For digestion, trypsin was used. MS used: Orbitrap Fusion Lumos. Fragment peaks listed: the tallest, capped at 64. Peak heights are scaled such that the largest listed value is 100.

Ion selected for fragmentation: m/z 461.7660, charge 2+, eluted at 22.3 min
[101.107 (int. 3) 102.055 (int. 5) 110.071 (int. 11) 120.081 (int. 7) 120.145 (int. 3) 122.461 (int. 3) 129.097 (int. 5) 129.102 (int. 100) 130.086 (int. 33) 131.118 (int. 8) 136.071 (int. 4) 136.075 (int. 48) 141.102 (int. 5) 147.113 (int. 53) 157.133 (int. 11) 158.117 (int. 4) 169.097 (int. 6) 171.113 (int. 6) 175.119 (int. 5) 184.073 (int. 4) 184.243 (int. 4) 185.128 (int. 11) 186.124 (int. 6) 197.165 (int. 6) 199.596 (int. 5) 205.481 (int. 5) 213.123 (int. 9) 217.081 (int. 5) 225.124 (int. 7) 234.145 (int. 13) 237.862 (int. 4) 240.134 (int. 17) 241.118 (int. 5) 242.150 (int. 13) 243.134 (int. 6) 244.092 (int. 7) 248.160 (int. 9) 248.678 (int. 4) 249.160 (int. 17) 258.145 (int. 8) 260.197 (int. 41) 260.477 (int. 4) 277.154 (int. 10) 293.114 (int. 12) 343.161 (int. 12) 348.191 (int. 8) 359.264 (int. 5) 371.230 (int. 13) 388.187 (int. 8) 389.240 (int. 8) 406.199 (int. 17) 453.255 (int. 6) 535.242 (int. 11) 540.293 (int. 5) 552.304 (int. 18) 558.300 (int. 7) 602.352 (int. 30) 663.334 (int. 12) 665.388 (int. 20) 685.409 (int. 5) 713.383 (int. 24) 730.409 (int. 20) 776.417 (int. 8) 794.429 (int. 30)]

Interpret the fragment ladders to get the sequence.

Taking the precursor at m/z 461.7660 with its charge of 2+, we get a neutral mass of 921.517 Da.

In the y series, reading runs from the C-terminus and begins at water plus a proton (19.018):
y1 147.113: +128.095 = K
y2 260.197: +113.084 = L/I
y3 389.240: +129.043 = E
y4 552.304: +163.064 = Y
y5 665.388: +113.084 = L/I
y6 794.429: +129.041 = E
Intact peptide (MH+) less the final y ion: 128.10 = K

Stepping through the b ions from the N-terminus, beginning from a proton (1.007):
b2 258.145: +257.138 = perhaps E + K, or R + T (order unknown)
b3 371.230: +113.085 = L/I
b5 663.334: +292.104 = perhaps E + Y (order unknown)
b6 776.417: +113.083 = L/I
From the last b ion to the whole peptide (MH+ - H2O): 128.10 = K

The peptide comes out as KEIYEIK, calculated mass 921.517 Da. Telling L from I takes more than these masses.

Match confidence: 99%
Labelled peaks:
101.107: a1
102.055: immonium E
129.102: y1-H2O
130.086: y1-NH3
136.075: immonium Y
147.113: y1
240.134: b2-H2O
241.118: b2-NH3
258.145: b2
260.197: y2
371.230: b3
388.187: internal-EIY-H2O
389.240: y3
406.199: internal-EIY
453.255: p-NH3(2+)
535.242: internal-EIYE
552.304: y4
663.334: b5
665.388: y5
776.417: b6
794.429: y6